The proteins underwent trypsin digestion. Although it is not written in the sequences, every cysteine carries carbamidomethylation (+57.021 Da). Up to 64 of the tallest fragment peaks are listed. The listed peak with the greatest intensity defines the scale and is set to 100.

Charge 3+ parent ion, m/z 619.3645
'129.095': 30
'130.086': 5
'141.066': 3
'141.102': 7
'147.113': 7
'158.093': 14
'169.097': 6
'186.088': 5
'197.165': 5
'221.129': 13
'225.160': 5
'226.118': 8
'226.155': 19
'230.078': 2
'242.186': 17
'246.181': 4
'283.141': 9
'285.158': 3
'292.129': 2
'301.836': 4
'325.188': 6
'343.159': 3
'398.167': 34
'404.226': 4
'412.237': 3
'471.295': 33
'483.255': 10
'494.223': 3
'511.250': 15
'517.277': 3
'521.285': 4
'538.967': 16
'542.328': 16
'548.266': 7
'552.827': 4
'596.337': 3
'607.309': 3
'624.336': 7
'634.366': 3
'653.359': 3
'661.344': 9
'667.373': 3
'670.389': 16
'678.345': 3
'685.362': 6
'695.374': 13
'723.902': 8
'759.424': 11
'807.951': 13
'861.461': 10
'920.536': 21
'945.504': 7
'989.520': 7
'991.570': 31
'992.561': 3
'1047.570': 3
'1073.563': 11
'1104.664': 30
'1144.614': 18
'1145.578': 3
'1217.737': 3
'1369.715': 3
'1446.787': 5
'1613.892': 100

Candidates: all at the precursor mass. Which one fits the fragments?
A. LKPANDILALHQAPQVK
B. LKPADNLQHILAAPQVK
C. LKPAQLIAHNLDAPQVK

A, sequence LKPANDILALHQAPQVK. Count of matched b and y ions: 16 for A, 12 for B and 9 for C.

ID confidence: firm, 99%
Peak annotations: 398.167 (internal PAND), 471.295 (y4), 991.570 (y9), 1104.664 (y10), 920.536 (y8), 242.186 (b2), 538.967 (y15 3+), 542.328 (y5), 670.389 (y6), 511.250 (internal PANDI), 807.951 (y15 2+), 759.424 (y14 2+), 283.141 (internal PAN), 723.902 (y13 2+), 147.113 (y1), 624.336 (internal PANDIL), 325.188 (internal PQV), 225.160 (b2-NH3), 1446.787 (y13), 130.086 (y1-NH3), 552.827 (y10 2+), 404.226 (y7 2+), 246.181 (y2), 653.359 (y6-NH3), 343.159 (internal NDI), 1217.737 (y11)